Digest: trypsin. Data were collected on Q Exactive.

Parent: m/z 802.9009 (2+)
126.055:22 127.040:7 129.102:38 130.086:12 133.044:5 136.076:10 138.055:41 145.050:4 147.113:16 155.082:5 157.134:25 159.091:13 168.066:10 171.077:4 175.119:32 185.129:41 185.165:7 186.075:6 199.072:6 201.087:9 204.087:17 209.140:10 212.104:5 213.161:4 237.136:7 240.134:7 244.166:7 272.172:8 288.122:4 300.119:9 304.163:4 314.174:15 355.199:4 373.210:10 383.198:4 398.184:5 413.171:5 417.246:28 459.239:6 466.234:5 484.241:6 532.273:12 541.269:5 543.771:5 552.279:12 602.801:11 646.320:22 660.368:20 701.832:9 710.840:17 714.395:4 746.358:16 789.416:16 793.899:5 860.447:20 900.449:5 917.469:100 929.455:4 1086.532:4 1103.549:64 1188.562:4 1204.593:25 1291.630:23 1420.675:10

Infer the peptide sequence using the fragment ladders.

Precursor m/z = 802.9009, charge = 2+, neutral mass = 1603.787 Da.

y series, read from the C-terminus, beginning at water plus a proton (19.018):
y1 175.119: +156.101 = R
y2 304.163: +129.044 = E
y3 417.246: +113.083 = L/I
y4 532.273: +115.027 = D
y5 660.368: +128.095 = K
y6 789.416: +129.048 = E
y7 860.447: +71.031 = A
y8 917.469: +57.022 = G
y9 1103.549: +186.080 = W
y10 1204.593: +101.044 = T
y11 1291.630: +87.037 = S
y12 1420.675: +129.045 = E
From: last y ion; to: whole peptide (MH+); difference: 184.12 = maybe A + L/I; order not shown

b ladder as read from the N-terminus, with a proton (1.007) as the base:
b2 185.129: +184.122 = maybe A + L/I; order not shown
b3 314.174: +129.045 = E
b(n) 1188.562: +874.388 = a gap, left open
Remainder from the last b ion to MH+ minus water: 398.22 = a gap, left open

Putting the steps together: [184.122 Da]ESTWGAEKDLER. This is not a full sequence. Read L as L or I.

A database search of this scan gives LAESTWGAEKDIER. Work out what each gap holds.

184.122: LA, 184.121 by calculation
The whole peptide comes to 1603.784 Da, against 1603.787 measured.

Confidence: near certain
Assigned peaks: 157.134 is a2 | 159.091 is immonium W | 175.119 is y1 | 185.129 is b2 | 201.087 is AE internal | 288.122 is AES internal | 304.163 is y2 | 314.174 is b3 | 417.246 is y3 | 459.239 is y8++ | 484.241 is b5-H2O | 532.273 is y4 | 552.279 is y9++ | 602.801 is y10++ | 646.320 is y11++ | 660.368 is y5 | 701.832 is y12-H2O++ | 710.840 is y12++ | 746.358 is y13++ | 789.416 is y6 | 793.899 is p-H2O++ | 860.447 is y7 | 900.449 is y8-NH3 | 917.469 is y8 | 1086.532 is y9-NH3 | 1103.549 is y9 | 1188.562 is b11 | 1204.593 is y10 | 1291.630 is y11 | 1420.675 is y12